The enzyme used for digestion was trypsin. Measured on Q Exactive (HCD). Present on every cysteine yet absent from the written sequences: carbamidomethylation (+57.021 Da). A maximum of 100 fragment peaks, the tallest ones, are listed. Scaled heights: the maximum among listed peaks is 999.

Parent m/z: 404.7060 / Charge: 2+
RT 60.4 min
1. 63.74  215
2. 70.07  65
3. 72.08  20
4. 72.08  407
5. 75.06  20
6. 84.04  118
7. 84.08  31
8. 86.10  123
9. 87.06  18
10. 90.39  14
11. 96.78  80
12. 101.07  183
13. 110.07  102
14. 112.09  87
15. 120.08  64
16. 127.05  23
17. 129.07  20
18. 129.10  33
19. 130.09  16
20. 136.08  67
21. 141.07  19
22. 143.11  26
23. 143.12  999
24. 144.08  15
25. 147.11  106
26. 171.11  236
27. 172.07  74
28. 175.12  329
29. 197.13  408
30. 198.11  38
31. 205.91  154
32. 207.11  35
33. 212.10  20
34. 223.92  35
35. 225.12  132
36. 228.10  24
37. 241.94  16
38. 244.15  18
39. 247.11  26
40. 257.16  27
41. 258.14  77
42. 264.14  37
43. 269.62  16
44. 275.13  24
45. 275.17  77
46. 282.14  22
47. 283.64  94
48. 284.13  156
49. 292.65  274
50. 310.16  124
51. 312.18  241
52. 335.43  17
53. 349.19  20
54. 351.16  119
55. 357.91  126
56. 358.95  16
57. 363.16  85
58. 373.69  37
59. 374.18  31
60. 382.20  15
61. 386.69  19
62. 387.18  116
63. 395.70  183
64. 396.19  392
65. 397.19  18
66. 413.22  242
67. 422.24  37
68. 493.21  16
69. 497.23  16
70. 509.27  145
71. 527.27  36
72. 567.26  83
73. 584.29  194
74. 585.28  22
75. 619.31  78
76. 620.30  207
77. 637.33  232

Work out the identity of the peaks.
| m/z | ion |
|---|---|
| 175.12 | y1+ |
| 312.18 | y2+ |
| 413.22 | y3+ |
| 527.27 | y4+ |
| 264.14 | y4++ |
| 584.29 | y5+ |
| 292.65 | y5++ |
| 349.19 | y6++ |
| 225.12 | b2+ |
| 282.14 | b3+ |
| 497.23 | b5+ |
| 567.26 | y5-NH3+ |
| 283.64 | y5-H2O++ |
| 284.13 | y5-NH3++ |
| 207.11 | b2-H2O+ |
| 84.04 | a1+ |
| 197.13 | a2+ |
| 395.70 | p-H2O++ |
| 143.12 | internal-LG-CO |
| 144.08 | internal-GN-CO |
| 171.11 | internal-LG |
| 172.07 | internal-GN |
| 86.10 | L/I immonium |
| 87.06 | N immonium |
| 101.07 | Q immonium |
| 110.07 | H immonium |
| 112.09 | R-NH3 immonium |

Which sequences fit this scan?
[Gln->pyro-Glu]-QLGNTHR
Conf.: firm, 99%
Also possible: -